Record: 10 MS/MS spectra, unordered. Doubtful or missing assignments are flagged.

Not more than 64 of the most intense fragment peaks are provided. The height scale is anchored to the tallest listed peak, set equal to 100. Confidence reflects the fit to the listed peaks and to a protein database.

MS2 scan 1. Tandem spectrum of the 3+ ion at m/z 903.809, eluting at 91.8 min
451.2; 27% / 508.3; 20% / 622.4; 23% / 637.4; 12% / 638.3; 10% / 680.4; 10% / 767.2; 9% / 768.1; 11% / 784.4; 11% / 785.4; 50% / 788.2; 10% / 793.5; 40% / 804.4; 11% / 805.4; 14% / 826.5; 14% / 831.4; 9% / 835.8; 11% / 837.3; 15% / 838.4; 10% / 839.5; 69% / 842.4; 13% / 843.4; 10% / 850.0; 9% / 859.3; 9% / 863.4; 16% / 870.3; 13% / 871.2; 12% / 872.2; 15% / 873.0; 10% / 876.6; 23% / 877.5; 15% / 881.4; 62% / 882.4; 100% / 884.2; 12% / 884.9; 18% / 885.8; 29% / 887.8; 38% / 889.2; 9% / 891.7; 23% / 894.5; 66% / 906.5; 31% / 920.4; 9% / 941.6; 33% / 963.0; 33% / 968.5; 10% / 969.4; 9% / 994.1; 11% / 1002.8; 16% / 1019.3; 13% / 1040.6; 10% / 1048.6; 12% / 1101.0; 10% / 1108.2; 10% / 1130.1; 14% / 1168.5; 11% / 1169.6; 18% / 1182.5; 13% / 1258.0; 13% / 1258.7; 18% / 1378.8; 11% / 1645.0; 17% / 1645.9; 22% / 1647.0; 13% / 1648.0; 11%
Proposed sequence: [TMTpro]-DM[Dioxidation]IILPEMVGSM[Oxidation]VGVYNGK[TMTpro]
Probability: 0.65
Lower-ranked matches: [TMTpro]-DM[Dioxidation]IILPEM[Oxidation]VGSMVGVYNGK[TMTpro] 0.15; something unlisted 0.20
These differ only in where the modification sits.
Fragment matches under the best match:
451.2,y1
508.3,y2
622.4,y3
785.4,y4
826.5,b12-18^2
884.9,b13^2
894.5,y14^2
941.6,y6
963.0,b15^2
1040.6,y7
1130.1,b18^2
1169.6,y8-18
1378.8,b9

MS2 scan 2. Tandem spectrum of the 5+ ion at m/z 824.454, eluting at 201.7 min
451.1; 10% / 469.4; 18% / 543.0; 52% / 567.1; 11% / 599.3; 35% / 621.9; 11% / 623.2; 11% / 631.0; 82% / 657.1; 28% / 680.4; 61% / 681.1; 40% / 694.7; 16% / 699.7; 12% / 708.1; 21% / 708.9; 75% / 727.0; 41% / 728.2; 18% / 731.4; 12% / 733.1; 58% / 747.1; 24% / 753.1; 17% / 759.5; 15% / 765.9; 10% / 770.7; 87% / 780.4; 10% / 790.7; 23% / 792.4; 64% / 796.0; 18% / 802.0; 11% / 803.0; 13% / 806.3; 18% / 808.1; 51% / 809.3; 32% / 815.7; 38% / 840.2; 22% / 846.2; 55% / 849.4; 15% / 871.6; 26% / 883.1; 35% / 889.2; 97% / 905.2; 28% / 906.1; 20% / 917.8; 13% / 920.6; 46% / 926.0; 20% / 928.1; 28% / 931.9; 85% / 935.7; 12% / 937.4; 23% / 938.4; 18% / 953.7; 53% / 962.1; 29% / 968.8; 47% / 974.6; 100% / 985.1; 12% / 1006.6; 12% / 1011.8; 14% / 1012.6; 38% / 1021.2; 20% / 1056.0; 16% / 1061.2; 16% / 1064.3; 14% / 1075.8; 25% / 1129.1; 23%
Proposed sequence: [TMTpro]-YVLEQFLQ[Deamidated]QELLINITEHELVPEHVVM[Oxidation]TK[TMTpro]
Probability: 0.40
Lower-ranked matches: [TMTpro]-YVLEQFLQQ[Deamidated]ELLINITEHELVPEHVVM[Oxidation]TK[TMTpro] 0.35; [TMTpro]-YVLEQ[Deamidated]FLQQELLINITEHELVPEHVVM[Oxidation]TK[TMTpro] 0.15
These differ only in where the modification sits.
Fragment matches under the best match:
631.0,y8^2
680.4,b3
733.1,y16^3
770.7,y17^3
808.1,y18^3
846.2,y19^3
889.2,y20^3
931.9,y21^3
937.4,b5
974.6,y22^3
985.1,y14^2
1012.6,y23^3
1075.8,b15^2

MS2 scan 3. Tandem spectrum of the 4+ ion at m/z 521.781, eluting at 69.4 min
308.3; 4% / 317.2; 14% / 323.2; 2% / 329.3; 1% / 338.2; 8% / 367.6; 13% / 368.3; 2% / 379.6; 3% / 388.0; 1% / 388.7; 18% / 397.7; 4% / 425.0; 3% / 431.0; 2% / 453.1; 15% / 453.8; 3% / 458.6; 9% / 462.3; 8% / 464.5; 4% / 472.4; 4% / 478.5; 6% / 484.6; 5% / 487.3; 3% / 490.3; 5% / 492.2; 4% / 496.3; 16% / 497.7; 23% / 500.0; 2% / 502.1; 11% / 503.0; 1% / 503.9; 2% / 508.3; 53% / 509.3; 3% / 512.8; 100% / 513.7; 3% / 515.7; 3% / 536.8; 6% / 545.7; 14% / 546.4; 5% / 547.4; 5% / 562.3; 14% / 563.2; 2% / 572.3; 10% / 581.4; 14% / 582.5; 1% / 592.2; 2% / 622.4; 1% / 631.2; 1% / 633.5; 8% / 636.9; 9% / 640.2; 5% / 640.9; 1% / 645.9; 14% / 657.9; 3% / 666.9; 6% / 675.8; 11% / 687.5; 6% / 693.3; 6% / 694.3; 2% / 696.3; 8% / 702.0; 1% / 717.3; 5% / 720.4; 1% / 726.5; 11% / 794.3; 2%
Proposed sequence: [TMTpro]-GETTTEAVDAATAE[Dehydrated]K[TMTpro]
Probability: 0.85
Lower-ranked matches: something unlisted 0.15
Fragment matches:
317.2,y3^2
367.6,y4^2
496.3,y7^2
497.7,b7^2
545.7,y8^2
562.3,y2
563.2,y2 isotope
572.3,y9-18^2
581.4,y9^2
633.5,y3
636.9,y10-18^2
645.9,y10^2
675.8,b11^2
693.3,b4
694.3,b4 isotope
696.3,y11^2
726.5,b12^2

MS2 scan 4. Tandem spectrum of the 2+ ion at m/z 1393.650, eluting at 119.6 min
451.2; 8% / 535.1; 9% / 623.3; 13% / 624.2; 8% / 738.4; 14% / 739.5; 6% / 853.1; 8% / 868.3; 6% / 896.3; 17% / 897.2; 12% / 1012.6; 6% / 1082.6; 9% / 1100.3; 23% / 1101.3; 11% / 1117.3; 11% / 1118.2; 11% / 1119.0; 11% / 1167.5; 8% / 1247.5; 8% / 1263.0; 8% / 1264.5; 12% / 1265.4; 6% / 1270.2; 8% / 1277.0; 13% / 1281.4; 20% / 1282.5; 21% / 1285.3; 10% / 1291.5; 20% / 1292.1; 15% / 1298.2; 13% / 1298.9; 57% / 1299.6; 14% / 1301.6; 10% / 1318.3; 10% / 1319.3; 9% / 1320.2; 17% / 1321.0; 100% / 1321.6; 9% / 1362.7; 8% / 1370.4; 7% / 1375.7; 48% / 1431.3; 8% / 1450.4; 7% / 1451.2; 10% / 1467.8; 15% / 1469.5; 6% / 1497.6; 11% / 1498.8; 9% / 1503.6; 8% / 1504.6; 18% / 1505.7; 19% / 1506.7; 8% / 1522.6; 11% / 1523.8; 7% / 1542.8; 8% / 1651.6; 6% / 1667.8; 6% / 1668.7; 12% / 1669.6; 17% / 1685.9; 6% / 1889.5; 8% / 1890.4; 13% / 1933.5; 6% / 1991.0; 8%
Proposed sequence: [TMTpro]-QYANDNGVDGEW[Oxidation]TYDDATK[TMTpro]
Probability: 0.40
Lower-ranked matches: something unlisted 0.60
Fragment matches:
451.2,y1
535.1,y2-17
623.3,y3
738.4,y4
739.5,y4 isotope
853.1,y5
868.3,a5
896.3,b5
897.2,b5 isotope
1100.3,y7-17
1101.3,y7-17 isotope
1117.3,y7
1264.5,b9-17
1265.4,b9-17 isotope
1281.4,b9
1282.5,b9 isotope
1301.6,y8-18
1321.6,b10-17
1450.4,b11-17
1467.8,b11
1505.7,y10
1506.7,y10 isotope
1651.6,b12-18
1669.6,b12

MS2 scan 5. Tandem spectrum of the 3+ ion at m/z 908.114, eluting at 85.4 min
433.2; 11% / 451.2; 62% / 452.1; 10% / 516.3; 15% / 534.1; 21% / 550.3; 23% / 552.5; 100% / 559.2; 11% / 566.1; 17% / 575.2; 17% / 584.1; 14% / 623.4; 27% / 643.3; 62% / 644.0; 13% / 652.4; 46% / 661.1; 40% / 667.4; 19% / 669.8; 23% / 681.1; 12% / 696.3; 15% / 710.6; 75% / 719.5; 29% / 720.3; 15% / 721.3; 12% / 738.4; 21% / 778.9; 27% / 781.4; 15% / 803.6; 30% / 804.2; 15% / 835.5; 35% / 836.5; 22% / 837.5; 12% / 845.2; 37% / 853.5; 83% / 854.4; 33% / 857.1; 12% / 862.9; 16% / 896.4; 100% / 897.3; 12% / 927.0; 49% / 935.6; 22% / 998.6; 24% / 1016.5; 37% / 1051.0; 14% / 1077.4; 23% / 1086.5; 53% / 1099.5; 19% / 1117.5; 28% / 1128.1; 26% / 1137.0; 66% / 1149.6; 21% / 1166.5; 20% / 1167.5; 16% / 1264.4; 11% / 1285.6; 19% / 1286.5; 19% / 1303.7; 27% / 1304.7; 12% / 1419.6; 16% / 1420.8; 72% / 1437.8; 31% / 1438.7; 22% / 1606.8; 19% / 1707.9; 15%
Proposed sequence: none found

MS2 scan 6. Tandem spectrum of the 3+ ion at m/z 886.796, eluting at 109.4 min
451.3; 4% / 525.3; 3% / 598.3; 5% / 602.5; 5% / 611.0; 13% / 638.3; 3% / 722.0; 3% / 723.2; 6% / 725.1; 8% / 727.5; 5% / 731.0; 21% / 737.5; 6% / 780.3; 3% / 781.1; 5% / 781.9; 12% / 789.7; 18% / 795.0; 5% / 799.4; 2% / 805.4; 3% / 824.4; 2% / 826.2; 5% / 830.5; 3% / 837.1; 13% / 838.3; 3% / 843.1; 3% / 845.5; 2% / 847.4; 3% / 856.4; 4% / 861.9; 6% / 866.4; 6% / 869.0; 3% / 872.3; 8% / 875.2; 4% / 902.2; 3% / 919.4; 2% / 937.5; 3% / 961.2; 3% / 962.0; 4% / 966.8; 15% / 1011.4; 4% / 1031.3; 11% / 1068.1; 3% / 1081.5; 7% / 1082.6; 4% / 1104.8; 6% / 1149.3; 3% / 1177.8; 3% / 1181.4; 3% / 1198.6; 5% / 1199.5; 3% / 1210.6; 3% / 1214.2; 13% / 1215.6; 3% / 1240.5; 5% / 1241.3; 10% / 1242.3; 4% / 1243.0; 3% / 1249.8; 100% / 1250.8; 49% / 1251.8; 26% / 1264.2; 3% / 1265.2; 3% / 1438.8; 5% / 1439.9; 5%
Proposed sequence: [TMTpro]-GYLVTQDELDQTLEEFK[TMTpro] with a sodium ion in place of a proton (+21.982 Da) (unlocalised)
Probability: 0.90
Fragment matches:
451.3,y1
525.3,b2
598.3,y2
638.3,b3
727.5,y3
731.0,b10^2
737.5,b4
789.7,y10^2
795.0,b11^2
845.5,b12^2
856.4,y4
966.8,b14^2 or b6
1031.3,b15^2
1081.5,b7
1082.6,b7 isotope
1198.6,y7
1199.5,y7 isotope
1210.6,b8

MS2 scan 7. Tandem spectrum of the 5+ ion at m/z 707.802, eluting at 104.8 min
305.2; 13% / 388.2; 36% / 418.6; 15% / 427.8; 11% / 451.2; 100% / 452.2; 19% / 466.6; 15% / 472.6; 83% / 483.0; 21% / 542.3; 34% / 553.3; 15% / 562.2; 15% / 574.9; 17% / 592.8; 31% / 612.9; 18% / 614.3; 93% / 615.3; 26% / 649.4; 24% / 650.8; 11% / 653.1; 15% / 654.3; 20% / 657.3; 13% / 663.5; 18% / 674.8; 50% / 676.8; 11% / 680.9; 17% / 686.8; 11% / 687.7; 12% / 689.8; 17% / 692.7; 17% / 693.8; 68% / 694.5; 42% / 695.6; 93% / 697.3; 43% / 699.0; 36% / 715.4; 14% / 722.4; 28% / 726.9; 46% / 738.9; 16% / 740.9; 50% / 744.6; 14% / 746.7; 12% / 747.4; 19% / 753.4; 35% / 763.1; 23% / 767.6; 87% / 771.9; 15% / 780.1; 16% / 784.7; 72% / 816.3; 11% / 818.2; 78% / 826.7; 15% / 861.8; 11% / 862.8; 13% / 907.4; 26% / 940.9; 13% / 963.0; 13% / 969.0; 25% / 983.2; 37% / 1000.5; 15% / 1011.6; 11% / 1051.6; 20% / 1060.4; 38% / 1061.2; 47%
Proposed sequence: [TMTpro]-TFTVTE[Dehydrated]K[TMTpro]PEVIDASELTPAVTTYK[TMTpro]
Probability: 0.35
Lower-ranked matches: [TMTpro]-TFTVT[Dehydrated]EK[TMTpro]PEVIDASELTPAVTTYK[TMTpro] 0.25; [TMTpro]-TFTVTEK[TMTpro]PE[Dehydrated]VIDASELTPAVTTYK[TMTpro] 0.10; [TMTpro]-TFTVTEK[TMTpro]PEVID[Dehydrated]ASELTPAVTTYK[TMTpro] 0.05; something unlisted 0.25
These differ only in where the modification sits.
Fragment matches under the best match:
451.2,y1
452.2,y1 isotope
542.3,y7^2
553.3,b2
592.8,y8^2
614.3,y2
615.3,y2 isotope
649.4,y9^2
654.3,b3
715.4,y3
753.4,b4
816.3,y4
1011.6,b13^2

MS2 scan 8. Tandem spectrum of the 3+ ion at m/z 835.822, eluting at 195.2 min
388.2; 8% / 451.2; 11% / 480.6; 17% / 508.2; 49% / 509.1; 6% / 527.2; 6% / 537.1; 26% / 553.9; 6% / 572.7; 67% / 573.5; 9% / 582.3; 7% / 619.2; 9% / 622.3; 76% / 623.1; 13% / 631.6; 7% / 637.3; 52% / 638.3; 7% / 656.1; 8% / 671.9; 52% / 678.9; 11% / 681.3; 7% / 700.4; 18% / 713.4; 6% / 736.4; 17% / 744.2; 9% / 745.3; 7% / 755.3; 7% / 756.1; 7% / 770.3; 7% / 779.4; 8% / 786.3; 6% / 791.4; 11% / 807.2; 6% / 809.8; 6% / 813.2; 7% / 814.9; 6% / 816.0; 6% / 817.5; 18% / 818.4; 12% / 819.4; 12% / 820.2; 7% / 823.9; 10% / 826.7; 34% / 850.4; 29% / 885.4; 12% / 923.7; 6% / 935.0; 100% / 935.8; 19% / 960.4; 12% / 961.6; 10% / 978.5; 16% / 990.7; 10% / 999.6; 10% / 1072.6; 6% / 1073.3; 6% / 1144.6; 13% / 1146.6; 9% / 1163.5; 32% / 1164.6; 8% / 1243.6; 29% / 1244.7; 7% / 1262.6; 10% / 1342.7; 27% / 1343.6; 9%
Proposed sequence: [TMTpro]-INISQ[Deamidated]VIAVVGQQNVEGK[TMTpro]
Probability: 0.55
Lower-ranked matches: [TMTpro]-IN[Deamidated]ISQVIAVVGQQNVEGK[TMTpro] 0.40
These differ only in where the modification sits.
Fragment matches under the best match:
451.2,y1
508.2,y2
509.1,y2 isotope
553.9,y7^2
572.7,b8^2
582.3,y8^2
619.2,y3-18
622.3,b9^2
631.6,y9^2
637.3,y3
638.3,y3 isotope
671.9,b10^2
681.3,y10^2
700.4,b11^2
736.4,y4
850.4,y5
885.4,b14^2
935.0,b15^2
960.4,b6
978.5,y6
990.7,b16-18^2
999.6,b16^2
1144.6,b8
1146.6,y8-17
1163.5,y8
1164.6,y8 isotope
1243.6,b9
1244.7,b9 isotope
1262.6,y9
1342.7,b10
1343.6,b10 isotope

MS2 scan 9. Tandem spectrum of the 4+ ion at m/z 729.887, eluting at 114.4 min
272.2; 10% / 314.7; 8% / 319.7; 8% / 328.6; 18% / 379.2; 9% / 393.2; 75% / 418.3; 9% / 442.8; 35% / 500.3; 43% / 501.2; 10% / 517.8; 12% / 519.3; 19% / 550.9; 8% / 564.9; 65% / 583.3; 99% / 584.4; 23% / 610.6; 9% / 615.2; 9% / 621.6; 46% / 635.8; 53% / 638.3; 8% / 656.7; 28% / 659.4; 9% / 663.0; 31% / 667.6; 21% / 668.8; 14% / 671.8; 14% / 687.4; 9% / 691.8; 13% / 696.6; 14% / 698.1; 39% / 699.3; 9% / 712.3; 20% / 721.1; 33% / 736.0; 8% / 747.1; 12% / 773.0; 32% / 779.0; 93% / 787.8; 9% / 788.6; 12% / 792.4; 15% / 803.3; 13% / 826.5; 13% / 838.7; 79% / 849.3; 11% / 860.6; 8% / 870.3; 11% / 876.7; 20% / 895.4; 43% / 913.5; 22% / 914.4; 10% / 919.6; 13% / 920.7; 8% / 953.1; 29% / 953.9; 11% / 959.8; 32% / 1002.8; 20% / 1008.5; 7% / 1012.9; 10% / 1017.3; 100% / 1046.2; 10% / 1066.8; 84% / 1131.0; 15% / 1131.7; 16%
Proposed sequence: [TMTpro]-ITHEVDELTQIIADVSQDPTLPR, carrying a sodium ion in place of a proton (+21.982 Da) at an undetermined site
Probability: 0.90
Fragment matches:
272.2,y2
328.6,b3^2
393.2,b4^2
418.3,b1
442.8,b5^2
500.3,b6^2
519.3,b2
564.9,b7^2
583.3,y5
584.4,y5 isotope
610.6,y11^2
621.6,b8^2
638.3,b3-18
667.6,y12^2
671.8,b9^2
698.1,y6
736.0,b10^2
787.8,y14^2
792.4,b11^2
826.5,y7
838.7,y15^2
849.3,b12^2
895.4,y16^2
913.5,y8
914.4,y8 isotope
953.1,b14^2
959.8,y17^2
1002.8,b15^2
1017.3,y18^2
1046.2,b16^2
1066.8,y19^2
1131.0,y20^2

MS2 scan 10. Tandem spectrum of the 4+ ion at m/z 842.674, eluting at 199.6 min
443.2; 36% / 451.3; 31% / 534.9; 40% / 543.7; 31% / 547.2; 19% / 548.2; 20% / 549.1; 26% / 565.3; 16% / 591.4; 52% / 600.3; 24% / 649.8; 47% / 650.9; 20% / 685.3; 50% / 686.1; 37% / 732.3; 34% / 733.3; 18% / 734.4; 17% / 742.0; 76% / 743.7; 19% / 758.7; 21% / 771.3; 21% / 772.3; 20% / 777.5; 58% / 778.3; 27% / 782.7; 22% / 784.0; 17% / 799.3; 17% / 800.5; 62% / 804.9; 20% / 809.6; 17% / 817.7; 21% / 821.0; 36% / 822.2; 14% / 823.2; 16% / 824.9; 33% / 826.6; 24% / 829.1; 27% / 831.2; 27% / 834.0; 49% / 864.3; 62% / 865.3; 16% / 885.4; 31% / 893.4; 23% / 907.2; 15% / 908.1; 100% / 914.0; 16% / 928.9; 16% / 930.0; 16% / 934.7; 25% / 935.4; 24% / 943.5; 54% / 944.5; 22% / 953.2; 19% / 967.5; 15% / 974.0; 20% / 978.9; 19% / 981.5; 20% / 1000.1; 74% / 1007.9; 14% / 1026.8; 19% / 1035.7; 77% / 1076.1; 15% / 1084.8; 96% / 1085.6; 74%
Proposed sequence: [TMTpro]-ELPAGINSIVAIASYTGYNQEDSVIM[Oxidation]NR with a sodium ion in place of a proton (+21.982 Da) (unlocalised)
Probability: 0.40
Lower-ranked matches: something unlisted 0.60
Fragment matches:
547.2,b2
549.1,y4
821.0,b14^2
864.3,y14^2
885.4,b6
908.1,y15^2
943.5,y16^2
953.2,b16^2
981.5,b17^2 or b7-18
1000.1,y17^2
1035.7,y18^2
1084.8,y19^2

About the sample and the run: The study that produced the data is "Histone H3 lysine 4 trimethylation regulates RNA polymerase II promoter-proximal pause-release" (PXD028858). The sample was prepared from Mus musculus. Cell lysates immunoprecipitated with anti-RNAPII (8WG16) or IgG, on-bead trypsin/LysC digestion, TMTpro labelling, pooled, high-pH reversed-phase fractionation into 4 fractions plus unfractionated; nanoAcquity LC on Orbitrap Fusion Lumos. Enzymatic digestion was performed using trypsin. These are CID spectra acquired on Orbitrap Fusion Lumos. MS2 resolution: low (0.5 m/z tolerance).